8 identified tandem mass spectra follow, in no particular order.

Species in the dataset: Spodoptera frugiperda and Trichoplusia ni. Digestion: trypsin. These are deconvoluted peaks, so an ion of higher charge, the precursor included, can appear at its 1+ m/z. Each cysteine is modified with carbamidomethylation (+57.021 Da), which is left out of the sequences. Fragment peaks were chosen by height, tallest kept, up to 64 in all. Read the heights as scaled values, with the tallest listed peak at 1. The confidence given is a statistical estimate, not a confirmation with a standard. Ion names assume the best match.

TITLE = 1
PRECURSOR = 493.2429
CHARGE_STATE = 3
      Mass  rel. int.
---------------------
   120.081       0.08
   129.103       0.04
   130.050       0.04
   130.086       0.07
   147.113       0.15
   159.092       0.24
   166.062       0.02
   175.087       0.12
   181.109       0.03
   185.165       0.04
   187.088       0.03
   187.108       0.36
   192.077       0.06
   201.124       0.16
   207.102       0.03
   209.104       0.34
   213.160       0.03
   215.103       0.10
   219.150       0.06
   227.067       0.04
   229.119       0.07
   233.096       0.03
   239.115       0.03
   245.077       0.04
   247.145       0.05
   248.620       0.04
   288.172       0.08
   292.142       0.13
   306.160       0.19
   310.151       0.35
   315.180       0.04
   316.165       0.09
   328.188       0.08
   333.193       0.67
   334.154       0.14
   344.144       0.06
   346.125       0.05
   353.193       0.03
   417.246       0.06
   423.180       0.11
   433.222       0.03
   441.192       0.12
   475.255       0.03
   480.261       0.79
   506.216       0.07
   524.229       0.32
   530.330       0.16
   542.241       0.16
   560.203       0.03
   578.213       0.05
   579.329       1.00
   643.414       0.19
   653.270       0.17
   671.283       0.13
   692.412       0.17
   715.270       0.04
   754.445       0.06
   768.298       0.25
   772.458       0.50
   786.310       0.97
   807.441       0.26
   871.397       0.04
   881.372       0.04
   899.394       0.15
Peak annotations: 147.113 -> y1 +K, 333.193 -> y2 +W, 480.261 -> y3 +F, 579.329 -> y4 +V, 692.412 -> y5 +I, 807.441 -> y6 +D, 209.104 -> b2 +AH, 310.151 -> b3 +T, 441.192 -> b4 +M, 542.241 -> b5 +T, 671.283 -> b6 +E, 786.310 -> b7 +D, 899.394 -> b8 +I, 129.103 -> y1-H2O, 130.086 -> y1-NH3, 315.180 -> y2-H2O, 316.165 -> y2-NH3, 292.142 -> b3-H2O, 423.180 -> b4-H2O, 524.229 -> b5-H2O, 653.270 -> b6-H2O, 768.298 -> b7-H2O, 181.109 -> a2, 871.397 -> a8, 185.165 -> internal-IV-CO, 201.124 -> internal-DI-CO, 213.160 -> internal-IV, 219.150 -> internal-VF-CO, 227.067 -> internal-ED-H2O, 229.119 -> internal-DI, 233.096 -> internal-TM, 239.115 -> internal-HT, 245.077 -> internal-ED, 247.145 -> internal-VF, 306.160 -> internal-FW-CO, 328.188 -> internal-DIV, 334.154 -> internal-FW, 346.125 -> internal-TED, 433.222 -> internal-VFW, 475.255 -> internal-DIVF, 120.081 -> Imm-F, 159.092 -> Imm-W
Call: AHTMTEDIVFWK
Probability correct: 99%
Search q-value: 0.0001; Stretches of unproven order: A1-H2

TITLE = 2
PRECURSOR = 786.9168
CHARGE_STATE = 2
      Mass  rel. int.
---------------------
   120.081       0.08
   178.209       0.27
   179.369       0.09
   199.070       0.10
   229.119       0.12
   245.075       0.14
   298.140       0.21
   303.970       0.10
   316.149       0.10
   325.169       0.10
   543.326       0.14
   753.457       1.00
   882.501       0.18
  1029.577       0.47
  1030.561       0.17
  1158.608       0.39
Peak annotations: 543.326 -> y5, 753.457 -> y7 +PL, 882.501 -> y8 +E, 1029.577 -> y9 +F, 1158.608 -> y10 +E, 316.149 -> b3 +ESV, 199.070 -> b2-H2O, 298.140 -> b3-H2O, 229.119 -> internal-VE, 120.081 -> Imm-F
Call: ESVVEFEPLPTGIR
Probability correct: 90%
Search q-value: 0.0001; Stretches of unproven order: E1-V3, P8-L9, P10-R14

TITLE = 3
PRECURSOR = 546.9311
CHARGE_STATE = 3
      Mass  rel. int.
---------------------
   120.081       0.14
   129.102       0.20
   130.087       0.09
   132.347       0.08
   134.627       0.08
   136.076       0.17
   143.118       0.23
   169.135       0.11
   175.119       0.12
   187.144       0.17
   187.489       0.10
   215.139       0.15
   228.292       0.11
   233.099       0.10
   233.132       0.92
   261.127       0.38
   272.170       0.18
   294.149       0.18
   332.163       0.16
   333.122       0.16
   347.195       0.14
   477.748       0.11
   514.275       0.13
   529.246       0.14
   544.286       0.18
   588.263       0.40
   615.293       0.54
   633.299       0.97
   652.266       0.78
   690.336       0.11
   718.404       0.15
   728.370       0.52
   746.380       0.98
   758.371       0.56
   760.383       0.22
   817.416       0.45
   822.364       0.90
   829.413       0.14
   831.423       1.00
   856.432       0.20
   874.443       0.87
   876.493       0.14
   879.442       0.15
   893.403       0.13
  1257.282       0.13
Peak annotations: 294.149 -> y2 +M[+15.9949]K, 652.266 -> y5 +DNE, 822.364 -> y7 +GL, 893.403 -> y8 +A, 633.299 -> b5, 746.380 -> b6 +L, 817.416 -> b7 +A, 874.443 -> b8 +G, 129.102 -> y1-H2O, 130.087 -> y1-NH3, 588.263 -> y5-CH4SO, 758.371 -> y7-CH4SO, 615.293 -> b5-H2O, 728.370 -> b6-H2O, 856.432 -> b8-H2O, 120.081 -> Imm-F
Call: EFRAELAGLDNEM[+15.9949]K
Probability correct: 90%
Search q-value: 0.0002; Species: Trichoplusia ni; Stretches of unproven order: E1-E5, D10-E12, M13-K14

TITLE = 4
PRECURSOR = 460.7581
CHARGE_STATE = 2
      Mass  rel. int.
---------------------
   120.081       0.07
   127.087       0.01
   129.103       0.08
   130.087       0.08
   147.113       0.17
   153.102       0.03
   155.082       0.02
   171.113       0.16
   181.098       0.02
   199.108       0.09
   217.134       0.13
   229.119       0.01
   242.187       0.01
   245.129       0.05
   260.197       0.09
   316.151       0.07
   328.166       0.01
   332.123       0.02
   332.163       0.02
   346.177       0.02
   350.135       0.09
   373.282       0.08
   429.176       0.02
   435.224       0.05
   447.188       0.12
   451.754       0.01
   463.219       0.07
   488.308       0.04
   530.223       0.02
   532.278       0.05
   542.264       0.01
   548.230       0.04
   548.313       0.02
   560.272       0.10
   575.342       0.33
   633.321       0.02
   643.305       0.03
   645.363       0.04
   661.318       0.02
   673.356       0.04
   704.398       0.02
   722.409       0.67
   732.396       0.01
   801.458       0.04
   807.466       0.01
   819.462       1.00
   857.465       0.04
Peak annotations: 147.113 -> y1 +K, 260.197 -> y2 +L, 373.282 -> y3 +L, 488.308 -> y4 +D, 575.342 -> y5 +S, 722.409 -> y6 +F, 819.462 -> y7 +P, 199.108 -> b2 +TP, 346.177 -> b3 +F, 661.318 -> b6 +SDL, 129.103 -> y1-H2O, 130.087 -> y1-NH3, 242.187 -> y2-H2O, 704.398 -> y6-H2O, 801.458 -> y7-H2O, 181.098 -> b2-H2O, 328.166 -> b3-H2O, 530.223 -> b5-H2O, 643.305 -> b6-H2O, 171.113 -> a2, 633.321 -> a6, 451.754 -> precursor-H2O 2+, 217.134 -> internal-PF-CO, 229.119 -> internal-DL, 245.129 -> internal-PF, 316.151 -> internal-SDL, 332.123 -> internal-FSD-H2O, 332.163 -> internal-PFS, 350.135 -> internal-FSD, 447.188 -> internal-PFSD, 463.219 -> internal-FSDL, 560.272 -> internal-PFSDL, 673.356 -> internal-PFSDLL, 120.081 -> Imm-F
Call: TPFSDLLK
Probability correct: 99%
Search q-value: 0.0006; Species: Trichoplusia ni; Stretches of unproven order: none

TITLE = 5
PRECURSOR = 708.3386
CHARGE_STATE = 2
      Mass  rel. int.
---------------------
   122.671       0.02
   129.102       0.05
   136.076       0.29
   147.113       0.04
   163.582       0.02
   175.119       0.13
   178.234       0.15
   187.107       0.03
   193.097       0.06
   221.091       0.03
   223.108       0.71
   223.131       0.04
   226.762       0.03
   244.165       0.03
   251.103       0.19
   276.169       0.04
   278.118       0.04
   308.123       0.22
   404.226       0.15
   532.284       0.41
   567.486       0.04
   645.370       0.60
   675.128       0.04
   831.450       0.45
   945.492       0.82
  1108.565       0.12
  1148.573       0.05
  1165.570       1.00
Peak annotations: 175.119 -> y1 +R, 276.169 -> y2 +T, 404.226 -> y3 +Q, 532.284 -> y4 +Q, 645.370 -> y5 +L, 831.450 -> y6 +W, 945.492 -> y7 +N, 1108.565 -> y8 +Y, 1165.570 -> y9 +G, 251.103 -> b2 +SY, 308.123 -> b3 +G, 223.108 -> a2, 193.097 -> internal-YG-CO, 221.091 -> internal-YG, 136.076 -> Imm-Y
Call: SYGYNWLQQTR
Probability correct: 99%
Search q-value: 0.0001; Species: Trichoplusia ni; Stretches of unproven order: S1-Y2

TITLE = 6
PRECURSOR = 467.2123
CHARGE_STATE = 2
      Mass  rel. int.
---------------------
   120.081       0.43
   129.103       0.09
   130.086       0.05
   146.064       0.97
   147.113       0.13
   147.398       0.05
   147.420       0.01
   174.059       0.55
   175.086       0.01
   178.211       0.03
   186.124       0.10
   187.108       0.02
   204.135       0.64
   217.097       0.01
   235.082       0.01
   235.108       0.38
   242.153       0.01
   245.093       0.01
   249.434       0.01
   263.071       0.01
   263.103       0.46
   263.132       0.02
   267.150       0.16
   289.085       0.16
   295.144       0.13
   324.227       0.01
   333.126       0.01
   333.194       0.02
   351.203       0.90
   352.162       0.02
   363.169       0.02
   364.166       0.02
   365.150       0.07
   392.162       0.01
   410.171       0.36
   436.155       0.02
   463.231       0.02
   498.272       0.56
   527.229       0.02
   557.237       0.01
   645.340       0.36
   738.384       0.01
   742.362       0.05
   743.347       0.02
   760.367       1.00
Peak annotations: 147.113 -> y1 +K, 204.135 -> y2 +G, 351.203 -> y3 +F, 498.272 -> y4 +F, 645.340 -> y5 +F, 760.367 -> y6 +D, 174.059 -> b1 +[+42.0106]-M, 289.085 -> b2 +D, 436.155 -> b3 +F, 129.103 -> y1-H2O, 130.086 -> y1-NH3, 186.124 -> y2-H2O, 187.108 -> y2-NH3, 333.194 -> y3-H2O, 742.362 -> y6-H2O, 743.347 -> y6-NH3, 146.064 -> a1, 235.108 -> internal-DF-CO, 263.103 -> internal-DF, 267.150 -> internal-FF-CO, 295.144 -> internal-FF, 410.171 -> internal-DFF, 557.237 -> internal-DFFF, 120.081 -> Imm-F
Call: [+42.0106]-MDFFFGK
Probability correct: 99%
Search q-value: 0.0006; Stretches of unproven order: none

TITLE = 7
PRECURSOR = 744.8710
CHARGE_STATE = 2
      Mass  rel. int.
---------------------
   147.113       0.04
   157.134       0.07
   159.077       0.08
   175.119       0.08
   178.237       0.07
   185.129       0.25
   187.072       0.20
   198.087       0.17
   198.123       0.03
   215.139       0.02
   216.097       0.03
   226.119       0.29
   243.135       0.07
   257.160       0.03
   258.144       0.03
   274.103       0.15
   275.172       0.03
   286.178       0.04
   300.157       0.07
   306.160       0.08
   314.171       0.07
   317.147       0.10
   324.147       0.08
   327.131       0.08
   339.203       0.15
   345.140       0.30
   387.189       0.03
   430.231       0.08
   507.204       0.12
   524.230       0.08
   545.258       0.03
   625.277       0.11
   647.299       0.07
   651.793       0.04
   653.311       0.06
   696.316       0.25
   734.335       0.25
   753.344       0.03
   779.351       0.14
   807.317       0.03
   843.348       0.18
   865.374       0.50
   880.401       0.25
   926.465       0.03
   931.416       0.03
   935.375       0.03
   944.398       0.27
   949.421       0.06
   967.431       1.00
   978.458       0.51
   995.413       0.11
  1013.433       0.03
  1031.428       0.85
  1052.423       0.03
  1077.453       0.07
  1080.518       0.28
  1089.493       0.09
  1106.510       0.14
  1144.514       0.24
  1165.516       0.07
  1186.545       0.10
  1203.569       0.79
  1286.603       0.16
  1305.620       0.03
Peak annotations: 147.113 -> y1 +K, 275.172 -> y2 +Q, 647.299 -> y5 +NEE, 734.335 -> y6 +S, 865.374 -> y7 +M, 978.458 -> y8 +I, 1106.510 -> y9 +Q, 1203.569 -> y10 +P, 185.129 -> b2 +LA, 286.178 -> b3 +T, 257.160 -> y2-H2O, 258.144 -> y2-NH3, 387.189 -> y3-NH3, 1089.493 -> y9-NH3, 1186.545 -> y10-NH3, 1286.603 -> y11-H2O, 157.134 -> a2, 339.203 -> internal-PQI
Call: LATPQIMSNEEQK
Probability correct: 99%
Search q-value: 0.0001; Species: Trichoplusia ni; Stretches of unproven order: L1-A2, N9-E11

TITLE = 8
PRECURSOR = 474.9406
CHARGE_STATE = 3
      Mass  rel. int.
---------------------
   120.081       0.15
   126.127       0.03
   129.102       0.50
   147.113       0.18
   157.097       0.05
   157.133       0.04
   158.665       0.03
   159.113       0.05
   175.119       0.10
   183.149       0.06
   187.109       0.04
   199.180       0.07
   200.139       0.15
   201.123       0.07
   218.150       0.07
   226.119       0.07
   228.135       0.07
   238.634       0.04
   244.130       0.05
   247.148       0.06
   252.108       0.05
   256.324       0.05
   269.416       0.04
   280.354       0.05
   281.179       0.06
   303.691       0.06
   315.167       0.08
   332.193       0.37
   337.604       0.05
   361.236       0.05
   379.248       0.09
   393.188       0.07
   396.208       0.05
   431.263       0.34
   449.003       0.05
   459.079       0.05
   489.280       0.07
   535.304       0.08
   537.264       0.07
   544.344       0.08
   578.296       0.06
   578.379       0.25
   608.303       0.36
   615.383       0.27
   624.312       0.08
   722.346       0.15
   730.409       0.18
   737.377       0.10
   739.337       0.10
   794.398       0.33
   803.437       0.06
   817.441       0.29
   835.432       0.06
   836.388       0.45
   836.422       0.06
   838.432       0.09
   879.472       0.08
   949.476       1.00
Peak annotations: 147.113 -> y1 +K, 218.150 -> y2 +A, 332.193 -> y3 +N, 431.263 -> y4 +V, 544.344 -> y5 +L, 615.383 -> y6 +A, 730.409 -> y7 +D, 817.441 -> y8 +S, 379.248 -> b3 +KIH, 247.148 -> b4 2+ +N, 303.691 -> b5 2+ +L, 879.472 -> b8 +SDA, 129.102 -> y1-H2O, 200.139 -> y2-H2O, 201.123 -> y2-NH3, 315.167 -> y3-NH3, 361.236 -> b3-H2O, 238.634 -> b4-NH3 2+, 396.208 -> b7-NH3 2+
Call: KIHNLSDALVNAK
Probability correct: 95%
Runners-up: KIHNISDALVNAK (5%)
Stretches of unproven order: K1-H3